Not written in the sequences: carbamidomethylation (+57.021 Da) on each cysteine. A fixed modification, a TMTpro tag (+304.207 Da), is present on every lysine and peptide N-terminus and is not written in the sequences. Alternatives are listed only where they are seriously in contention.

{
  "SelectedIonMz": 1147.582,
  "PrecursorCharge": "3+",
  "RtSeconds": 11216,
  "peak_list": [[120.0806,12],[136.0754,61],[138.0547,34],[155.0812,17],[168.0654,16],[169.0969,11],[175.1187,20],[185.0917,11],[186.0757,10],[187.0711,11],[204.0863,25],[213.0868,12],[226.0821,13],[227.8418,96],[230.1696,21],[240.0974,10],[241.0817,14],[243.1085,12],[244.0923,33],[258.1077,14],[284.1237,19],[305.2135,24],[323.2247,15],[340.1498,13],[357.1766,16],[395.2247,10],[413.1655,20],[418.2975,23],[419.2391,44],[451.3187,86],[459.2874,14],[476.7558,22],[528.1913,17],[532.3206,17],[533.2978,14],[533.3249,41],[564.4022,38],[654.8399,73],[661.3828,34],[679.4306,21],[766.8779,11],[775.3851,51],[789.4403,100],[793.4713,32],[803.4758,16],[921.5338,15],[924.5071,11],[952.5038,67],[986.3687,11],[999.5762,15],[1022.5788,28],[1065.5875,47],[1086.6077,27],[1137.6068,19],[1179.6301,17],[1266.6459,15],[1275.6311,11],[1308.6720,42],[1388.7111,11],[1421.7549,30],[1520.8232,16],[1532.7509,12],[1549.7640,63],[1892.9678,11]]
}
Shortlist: {"IDQQYLNEIVGGQEPGEEDTQNDLK": "99%"}
Elemental formula: C135[13C]14H236N34[15N]4O54
Monoisotopic mass: 3439.7240 Da
Bonds covered: 19 of 24
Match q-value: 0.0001
Taxon: Homo sapiens
Precursor neutral mass: 3439.724 Da
Fragment assignments: 451.3187: y1 | 564.4022: y2 | 679.4306: y3 | 793.4713: y4 | 921.5338: y5 | 1022.5788: y6 | 1137.6068: y7 | 1266.6459: y8 | 1549.7640: y11 | 775.3851: y11²⁺ | 418.2975: b1 | 533.3249: b2 | 661.3828: b3 | 789.4403: b4 | 952.5038: b5 | 1065.5875: b6 | 1179.6301: b7 | 1308.6720: b8 | 1421.7549: b9 | 1520.8232: b10 | 766.8779: y11-NH3²⁺ | 924.5071: a5 | 155.0812: int(PG) | 187.0711: int(GE) | 240.0974: int(QE-H2O) | 243.1085: int(QN) | 244.0923: int(DQ) | 258.1077: int(QE) | 284.1237: int(EPG) | 357.1766: int(LNE) | 413.1655: int(EPGE) | 528.1913: int(PGEED) | 136.0754: imm. Y | 305.2135: tag ion

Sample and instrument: The sample under study is from Homo sapiens. Sample details: method: TMTpro 18-plex, Orbitrap HCD MS2. Peptides were generated by digestion with trypsin. The data were collected using HCD fragmentation.